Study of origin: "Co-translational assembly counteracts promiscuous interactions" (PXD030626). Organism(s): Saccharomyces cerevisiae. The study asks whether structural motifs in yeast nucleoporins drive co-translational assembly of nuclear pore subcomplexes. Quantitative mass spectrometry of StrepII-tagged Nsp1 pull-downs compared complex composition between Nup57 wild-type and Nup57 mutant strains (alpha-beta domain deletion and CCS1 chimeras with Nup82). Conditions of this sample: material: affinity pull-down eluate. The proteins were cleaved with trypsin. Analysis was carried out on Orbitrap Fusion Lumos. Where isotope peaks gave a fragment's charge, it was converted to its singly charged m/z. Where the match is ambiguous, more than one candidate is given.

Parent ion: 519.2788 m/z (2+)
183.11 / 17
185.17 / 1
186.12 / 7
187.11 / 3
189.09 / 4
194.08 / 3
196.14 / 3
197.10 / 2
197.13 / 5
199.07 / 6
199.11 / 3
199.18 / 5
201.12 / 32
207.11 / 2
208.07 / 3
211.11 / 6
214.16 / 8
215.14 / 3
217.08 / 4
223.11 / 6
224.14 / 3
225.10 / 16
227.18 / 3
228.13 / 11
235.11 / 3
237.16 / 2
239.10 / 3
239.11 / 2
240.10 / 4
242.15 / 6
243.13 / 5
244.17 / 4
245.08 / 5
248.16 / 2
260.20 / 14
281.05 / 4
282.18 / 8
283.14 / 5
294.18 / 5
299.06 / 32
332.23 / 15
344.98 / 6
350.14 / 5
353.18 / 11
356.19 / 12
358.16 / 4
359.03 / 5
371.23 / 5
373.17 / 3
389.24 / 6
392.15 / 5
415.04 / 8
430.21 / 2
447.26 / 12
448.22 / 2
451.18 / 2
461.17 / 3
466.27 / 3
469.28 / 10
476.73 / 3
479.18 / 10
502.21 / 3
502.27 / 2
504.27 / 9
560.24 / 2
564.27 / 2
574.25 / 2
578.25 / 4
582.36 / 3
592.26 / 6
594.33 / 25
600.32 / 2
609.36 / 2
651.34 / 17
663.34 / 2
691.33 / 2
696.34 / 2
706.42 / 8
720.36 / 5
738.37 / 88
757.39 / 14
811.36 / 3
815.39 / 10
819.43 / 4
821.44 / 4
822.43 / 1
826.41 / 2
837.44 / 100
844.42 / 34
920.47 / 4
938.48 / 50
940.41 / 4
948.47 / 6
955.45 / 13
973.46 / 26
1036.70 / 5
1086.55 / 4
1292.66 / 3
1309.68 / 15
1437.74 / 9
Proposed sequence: VTVSFDELK (prob. 99%)
PTMs: none | Formula: C47H76N10O16 | Precursor mass error: -1.0 ppm | Explained intensity: 46% | Backbone bonds with an ion: 7 of 8 | Source protein: Protein MLP1 (MLP1, Q02455) | Organism: Saccharomyces cerevisiae | Measured neutral mass: 1036.543 Da | Stretches of unproven order: L8-K9
Fragment ions:
183.11 → b2-H2O
187.11 → internal VS
201.12 → b2
207.11 → internal SF-CO
215.14 → internal EL-CO
217.08 → internal DE-CO
235.11 → internal SF
243.13 → internal EL
245.08 → internal DE
260.20 → y2
282.18 → b3-H2O
350.14 → internal SFD
358.16 → internal DEL
371.23 → y3-H2O
389.24 → y3
392.15 → internal FDE
479.18 → internal SFDE
504.27 → y4
651.34 → y5
720.36 → y6-H2O
738.37 → y6
819.43 → y7-H2O
837.44 → y7
920.47 → y8-H2O
938.48 → y8